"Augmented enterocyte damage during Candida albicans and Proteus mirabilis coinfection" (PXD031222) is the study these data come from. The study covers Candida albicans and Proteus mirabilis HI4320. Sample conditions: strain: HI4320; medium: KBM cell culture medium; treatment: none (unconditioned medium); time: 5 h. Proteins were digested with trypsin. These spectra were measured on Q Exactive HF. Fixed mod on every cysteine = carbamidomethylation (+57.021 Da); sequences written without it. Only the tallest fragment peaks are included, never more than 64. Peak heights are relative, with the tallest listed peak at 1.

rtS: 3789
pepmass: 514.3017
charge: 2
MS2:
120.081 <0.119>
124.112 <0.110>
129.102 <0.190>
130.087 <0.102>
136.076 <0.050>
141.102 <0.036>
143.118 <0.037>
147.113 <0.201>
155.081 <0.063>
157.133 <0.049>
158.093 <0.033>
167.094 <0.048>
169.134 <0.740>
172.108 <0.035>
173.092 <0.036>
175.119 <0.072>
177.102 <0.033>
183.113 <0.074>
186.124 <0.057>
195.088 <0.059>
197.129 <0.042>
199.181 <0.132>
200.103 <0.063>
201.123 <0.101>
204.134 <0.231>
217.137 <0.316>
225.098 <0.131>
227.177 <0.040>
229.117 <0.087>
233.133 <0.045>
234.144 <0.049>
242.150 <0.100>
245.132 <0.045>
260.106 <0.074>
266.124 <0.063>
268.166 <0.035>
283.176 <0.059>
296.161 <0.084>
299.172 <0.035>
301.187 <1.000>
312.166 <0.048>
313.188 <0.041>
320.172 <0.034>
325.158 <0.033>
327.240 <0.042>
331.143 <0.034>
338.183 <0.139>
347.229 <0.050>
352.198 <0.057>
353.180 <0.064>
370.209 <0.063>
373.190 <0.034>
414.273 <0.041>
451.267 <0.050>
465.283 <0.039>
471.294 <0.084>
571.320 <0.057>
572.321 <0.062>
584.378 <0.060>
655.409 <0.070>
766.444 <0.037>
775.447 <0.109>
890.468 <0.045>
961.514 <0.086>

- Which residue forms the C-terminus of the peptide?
  Lysine, i.e. K.

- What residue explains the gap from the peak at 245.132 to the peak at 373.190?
  gap=128.058; residue=glutamine (Q); residue mass=128.059

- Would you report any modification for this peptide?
  No.

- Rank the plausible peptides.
  LMQALGLPGK
Probability correct: 0.99

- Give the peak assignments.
  129.102 y1-H2O, 130.087 y1-NH3, 147.113 y1, 186.124 y2-H2O, 204.134 y2, 217.137 a2, 242.150 internal-ALG, 245.132 b2, 268.166 internal-GLP, 283.176 y3-H2O, 301.187 y3, 313.188 internal-QAL, 331.143 internal-MQA, 370.209 internal-QALG, 373.190 b3, 414.273 y4, 471.294 y5, 584.378 y6, 655.409 y7, 766.444 y8-NH3

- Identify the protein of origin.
  Ferrous iron transport protein B (feoB, B4EZM3, Proteus mirabilis), residues 388 to 397.

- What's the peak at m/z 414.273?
  At m/z 414.273 the ion is y4, which denotes the last 4 residues (LPGK), charge 1+.